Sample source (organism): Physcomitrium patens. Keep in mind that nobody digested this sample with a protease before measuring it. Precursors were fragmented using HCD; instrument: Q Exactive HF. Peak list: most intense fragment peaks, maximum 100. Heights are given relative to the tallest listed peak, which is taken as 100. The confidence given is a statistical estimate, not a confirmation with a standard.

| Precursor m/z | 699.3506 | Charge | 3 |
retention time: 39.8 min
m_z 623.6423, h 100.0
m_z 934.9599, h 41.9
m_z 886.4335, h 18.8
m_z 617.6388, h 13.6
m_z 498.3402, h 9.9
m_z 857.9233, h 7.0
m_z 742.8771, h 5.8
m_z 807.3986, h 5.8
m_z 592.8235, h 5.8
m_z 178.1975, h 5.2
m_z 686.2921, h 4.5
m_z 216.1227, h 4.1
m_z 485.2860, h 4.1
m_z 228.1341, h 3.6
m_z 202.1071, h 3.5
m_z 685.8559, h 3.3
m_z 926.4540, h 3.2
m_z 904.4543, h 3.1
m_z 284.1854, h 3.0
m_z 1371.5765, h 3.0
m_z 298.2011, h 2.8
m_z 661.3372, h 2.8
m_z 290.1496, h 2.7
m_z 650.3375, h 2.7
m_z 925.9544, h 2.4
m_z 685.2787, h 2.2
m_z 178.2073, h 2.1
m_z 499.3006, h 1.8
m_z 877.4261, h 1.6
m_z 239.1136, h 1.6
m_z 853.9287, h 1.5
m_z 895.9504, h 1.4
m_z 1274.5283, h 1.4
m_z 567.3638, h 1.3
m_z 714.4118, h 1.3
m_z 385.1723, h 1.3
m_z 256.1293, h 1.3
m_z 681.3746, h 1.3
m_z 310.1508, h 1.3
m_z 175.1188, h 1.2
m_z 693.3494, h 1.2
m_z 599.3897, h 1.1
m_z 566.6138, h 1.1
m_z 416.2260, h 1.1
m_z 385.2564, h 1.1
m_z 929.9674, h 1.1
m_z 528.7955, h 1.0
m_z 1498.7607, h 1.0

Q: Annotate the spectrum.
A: 175.1188 (y1) | 385.2564 (y3) | 498.3402 (y4) | 714.4118 (y6) | 528.7955 (y9++) | 592.8235 (y10++) | 650.3375 (y11++) | 685.8559 (y12++) | 742.8771 (y13++) | 807.3986 (y14++) | 857.9233 (y15++) | 886.4335 (y16++) | 934.9599 (y17++) | 623.6423 (y17+++) | 661.3372 (y18+++) | 228.1341 (b3) | 877.4261 (y16-H2O++) | 925.9544 (y17-H2O++) | 926.4540 (y17-NH3++) | 693.3494 (parent-H2O+++) | 256.1293 (PGT internal) | 385.1723 (PGTE internal)

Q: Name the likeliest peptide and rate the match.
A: GGLPGTENADQARDTDLPLR [confident, 99%]